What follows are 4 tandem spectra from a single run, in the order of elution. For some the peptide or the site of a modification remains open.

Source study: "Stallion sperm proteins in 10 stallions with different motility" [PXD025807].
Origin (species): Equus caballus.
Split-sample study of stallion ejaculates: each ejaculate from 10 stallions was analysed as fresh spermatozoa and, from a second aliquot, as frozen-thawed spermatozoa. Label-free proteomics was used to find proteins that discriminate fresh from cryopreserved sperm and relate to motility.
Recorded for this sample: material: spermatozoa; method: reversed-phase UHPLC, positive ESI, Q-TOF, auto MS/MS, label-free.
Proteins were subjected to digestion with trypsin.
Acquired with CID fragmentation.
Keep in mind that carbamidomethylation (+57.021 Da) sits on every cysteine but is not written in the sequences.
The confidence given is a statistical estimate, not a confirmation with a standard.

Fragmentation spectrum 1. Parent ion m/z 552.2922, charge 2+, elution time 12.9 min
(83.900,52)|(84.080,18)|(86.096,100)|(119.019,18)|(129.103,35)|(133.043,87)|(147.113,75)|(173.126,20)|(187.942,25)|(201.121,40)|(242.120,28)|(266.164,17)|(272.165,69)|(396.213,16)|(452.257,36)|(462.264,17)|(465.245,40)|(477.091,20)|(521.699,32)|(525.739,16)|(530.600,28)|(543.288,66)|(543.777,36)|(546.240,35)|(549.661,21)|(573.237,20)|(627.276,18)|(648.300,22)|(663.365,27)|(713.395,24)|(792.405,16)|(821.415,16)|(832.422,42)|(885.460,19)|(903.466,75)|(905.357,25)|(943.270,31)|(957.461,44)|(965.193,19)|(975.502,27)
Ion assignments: Imm-K-NH3 84.080, Imm-L/I 86.096, y1-H2O+ 129.103, y1+ 147.113, a2+ 173.126, b2+ 201.121, b3+ 272.165, p-H2O++ 543.288, p-NH3++ 543.777, y6+ 648.300, y8+ 832.422, y9-H2O+ 885.460, y9+ 903.466, b10+ 957.461
Candidate: SLALAAAAEHK with a sodium ion in place of a proton (+21.982 Da) (unlocalised), very low, 35%; alternatively anything else, moderate, 65%

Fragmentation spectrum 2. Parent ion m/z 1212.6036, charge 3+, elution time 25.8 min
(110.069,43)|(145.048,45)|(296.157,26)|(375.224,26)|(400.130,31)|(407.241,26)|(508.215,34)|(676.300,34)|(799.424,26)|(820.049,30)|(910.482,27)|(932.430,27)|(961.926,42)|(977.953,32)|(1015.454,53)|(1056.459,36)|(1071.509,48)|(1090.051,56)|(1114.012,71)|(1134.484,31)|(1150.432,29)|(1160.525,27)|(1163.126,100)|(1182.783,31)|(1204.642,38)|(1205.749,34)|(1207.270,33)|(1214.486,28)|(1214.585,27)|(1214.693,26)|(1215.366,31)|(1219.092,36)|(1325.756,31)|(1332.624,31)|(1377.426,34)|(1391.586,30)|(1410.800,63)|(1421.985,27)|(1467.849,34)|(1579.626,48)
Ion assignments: none made
Candidate: no confident match

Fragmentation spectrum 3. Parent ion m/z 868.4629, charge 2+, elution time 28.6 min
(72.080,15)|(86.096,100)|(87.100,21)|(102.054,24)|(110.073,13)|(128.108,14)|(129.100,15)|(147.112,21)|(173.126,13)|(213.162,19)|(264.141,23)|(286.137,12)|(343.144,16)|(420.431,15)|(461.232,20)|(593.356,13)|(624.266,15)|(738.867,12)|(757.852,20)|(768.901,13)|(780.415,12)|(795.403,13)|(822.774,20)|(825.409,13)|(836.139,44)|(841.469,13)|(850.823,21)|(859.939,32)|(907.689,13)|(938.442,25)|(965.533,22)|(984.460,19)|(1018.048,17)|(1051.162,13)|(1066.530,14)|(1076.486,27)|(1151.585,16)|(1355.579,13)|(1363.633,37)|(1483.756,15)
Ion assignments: none made
Candidate: unknown

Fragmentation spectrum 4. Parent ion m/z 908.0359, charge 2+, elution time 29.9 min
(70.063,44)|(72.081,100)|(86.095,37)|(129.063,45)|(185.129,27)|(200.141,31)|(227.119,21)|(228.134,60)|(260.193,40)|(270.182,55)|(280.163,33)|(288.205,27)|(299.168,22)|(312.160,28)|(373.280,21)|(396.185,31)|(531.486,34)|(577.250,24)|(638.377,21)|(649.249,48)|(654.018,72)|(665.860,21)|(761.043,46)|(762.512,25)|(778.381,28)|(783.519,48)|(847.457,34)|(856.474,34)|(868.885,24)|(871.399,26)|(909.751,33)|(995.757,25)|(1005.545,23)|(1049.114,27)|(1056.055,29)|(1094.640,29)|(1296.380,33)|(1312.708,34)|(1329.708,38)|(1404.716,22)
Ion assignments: none made
Candidate: none found